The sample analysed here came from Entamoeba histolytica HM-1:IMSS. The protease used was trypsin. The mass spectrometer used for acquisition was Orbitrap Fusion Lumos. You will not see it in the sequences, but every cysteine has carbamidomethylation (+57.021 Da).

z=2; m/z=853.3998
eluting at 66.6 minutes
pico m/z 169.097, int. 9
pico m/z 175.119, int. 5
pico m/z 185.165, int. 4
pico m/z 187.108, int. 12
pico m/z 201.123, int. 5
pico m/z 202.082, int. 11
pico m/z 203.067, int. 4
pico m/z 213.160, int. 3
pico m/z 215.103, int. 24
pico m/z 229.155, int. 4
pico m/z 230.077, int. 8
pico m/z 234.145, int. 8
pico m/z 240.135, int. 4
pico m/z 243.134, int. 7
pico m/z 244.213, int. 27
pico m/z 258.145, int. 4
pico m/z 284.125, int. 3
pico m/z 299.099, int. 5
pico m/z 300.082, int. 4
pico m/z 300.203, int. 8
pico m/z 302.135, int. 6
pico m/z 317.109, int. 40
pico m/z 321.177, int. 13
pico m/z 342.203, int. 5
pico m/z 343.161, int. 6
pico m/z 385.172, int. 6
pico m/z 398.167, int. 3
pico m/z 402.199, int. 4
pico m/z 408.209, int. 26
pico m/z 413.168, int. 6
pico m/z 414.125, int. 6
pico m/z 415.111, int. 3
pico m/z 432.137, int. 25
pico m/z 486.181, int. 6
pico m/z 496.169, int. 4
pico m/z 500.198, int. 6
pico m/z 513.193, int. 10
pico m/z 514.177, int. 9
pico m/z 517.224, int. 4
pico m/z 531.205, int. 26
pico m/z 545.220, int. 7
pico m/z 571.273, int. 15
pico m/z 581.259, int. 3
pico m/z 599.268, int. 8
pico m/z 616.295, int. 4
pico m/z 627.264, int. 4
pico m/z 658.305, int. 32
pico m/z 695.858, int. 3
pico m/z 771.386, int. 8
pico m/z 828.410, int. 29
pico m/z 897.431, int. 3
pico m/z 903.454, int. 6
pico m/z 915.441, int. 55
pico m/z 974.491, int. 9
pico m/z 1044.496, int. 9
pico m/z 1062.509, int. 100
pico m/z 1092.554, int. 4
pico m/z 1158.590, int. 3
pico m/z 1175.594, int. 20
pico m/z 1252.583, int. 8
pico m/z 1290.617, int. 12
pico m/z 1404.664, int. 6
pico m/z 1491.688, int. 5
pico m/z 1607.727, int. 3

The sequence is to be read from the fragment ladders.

Given a precursor m/z of 853.3998 and a charge of 2+, the neutral mass equals 1704.785 Da.

y series, read from the C-terminus, beginning at water plus a proton (19.018):
y2 234.145: +215.127 = a gap consistent with K + S
y3 321.177: +87.032 = S
y4 408.209: +87.032 = S
y5 571.273: +163.064 = Y
y6 658.305: +87.032 = S
y7 771.386: +113.081 = L/I
y8 828.410: +57.024 = G
y9 915.441: +87.031 = S
y10 1062.509: +147.068 = F
y11 1175.594: +113.085 = L/I
y12 1290.617: +115.023 = D
y13 1404.664: +114.047 = N
y14 1491.688: +87.024 = S
Remainder from the last y ion to MH+: 214.10 = a gap consistent with D + V

b ladder (N-terminus first), start = proton (1.007):
b2 215.103: +214.096 = a gap consistent with D + V
b3 302.135: +87.032 = S
b5 531.205: +229.070 = a gap consistent with D + N

What the steps support is <gap 214.096>SNDLFSGLSYSS<gap 215.127>; they leave the rest open. Any L could be I.

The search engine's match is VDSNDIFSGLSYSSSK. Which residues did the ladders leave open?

The gap of 214.096 is VD, calculated 214.095.
The gap of 215.127 is SK, calculated 215.127.
Whole peptide: calculated 1704.784 Da, measured 1704.785.

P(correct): 0.99
Labelled peaks: y2 234.15, y3 321.18, y4 408.21, y5 571.27, y6 658.31, y7 771.39, y8 828.41, y9 915.44, y10 1062.51, y11 1175.59, y12 1290.62, y13 1404.66, y14 1491.69, b2 215.10, b3 302.14, b5 531.21, y9-18 897.43, y10-18 1044.50, b3-18 284.13, b4-18 398.17, b5-18 513.19, b5-17 514.18, b6-17 627.26, a2 187.11, int(LS) 201.12, int(SN) 202.08, int(DS) 203.07, int(ND) 230.08, int(SGL-18) 240.14, int(SGL) 258.15, int(DSN-18) 299.10, int(DSN) 317.11, int(NDI) 343.16, int(DSND) 432.14